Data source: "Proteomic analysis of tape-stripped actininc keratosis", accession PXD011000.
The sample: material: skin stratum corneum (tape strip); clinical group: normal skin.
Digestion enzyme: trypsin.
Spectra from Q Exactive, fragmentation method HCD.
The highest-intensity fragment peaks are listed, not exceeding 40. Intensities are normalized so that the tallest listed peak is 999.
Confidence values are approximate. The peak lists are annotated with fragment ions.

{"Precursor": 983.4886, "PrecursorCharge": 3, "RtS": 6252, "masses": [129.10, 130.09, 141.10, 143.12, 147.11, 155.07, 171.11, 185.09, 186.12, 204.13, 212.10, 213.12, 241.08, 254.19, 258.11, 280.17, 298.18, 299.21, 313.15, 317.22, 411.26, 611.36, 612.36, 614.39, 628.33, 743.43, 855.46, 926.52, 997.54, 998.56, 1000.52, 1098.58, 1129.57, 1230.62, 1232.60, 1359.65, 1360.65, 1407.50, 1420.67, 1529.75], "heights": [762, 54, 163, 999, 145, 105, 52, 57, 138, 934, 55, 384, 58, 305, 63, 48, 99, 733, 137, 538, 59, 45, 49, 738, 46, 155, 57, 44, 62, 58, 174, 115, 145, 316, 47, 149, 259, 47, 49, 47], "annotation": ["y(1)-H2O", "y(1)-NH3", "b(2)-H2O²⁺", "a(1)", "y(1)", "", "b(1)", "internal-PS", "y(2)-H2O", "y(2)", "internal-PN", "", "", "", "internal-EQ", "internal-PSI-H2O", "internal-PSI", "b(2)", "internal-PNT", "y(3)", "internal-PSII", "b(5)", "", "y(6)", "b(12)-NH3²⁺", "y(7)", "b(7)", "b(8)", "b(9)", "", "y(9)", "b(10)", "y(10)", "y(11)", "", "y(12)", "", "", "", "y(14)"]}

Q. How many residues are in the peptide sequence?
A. Number of residues: 27.

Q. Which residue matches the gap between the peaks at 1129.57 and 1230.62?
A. That is a gap of 101.05, so it matches threonine (T) (residue mass 101.05).

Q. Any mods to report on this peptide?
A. Yes, modified as follows: carbamidomethylation on the N-terminus and oxidation on M13.

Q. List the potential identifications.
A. (+57.02)-LKPNTPFAATSSM(+15.99)GLETEEQEPSIIGK
Match confidence: highly likely

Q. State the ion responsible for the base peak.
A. The signal at m/z 143.12 is annotated a(1): the first residue (L), charge 1+, minus CO.

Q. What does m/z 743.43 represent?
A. m/z 743.43 is assigned as y(7), that is, the last 7 residues (EPSIIGK), charge 1+.

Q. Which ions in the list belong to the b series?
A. b1, b2, b5, b7, b8, b9 and b10.

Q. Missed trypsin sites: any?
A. No missed cleavages.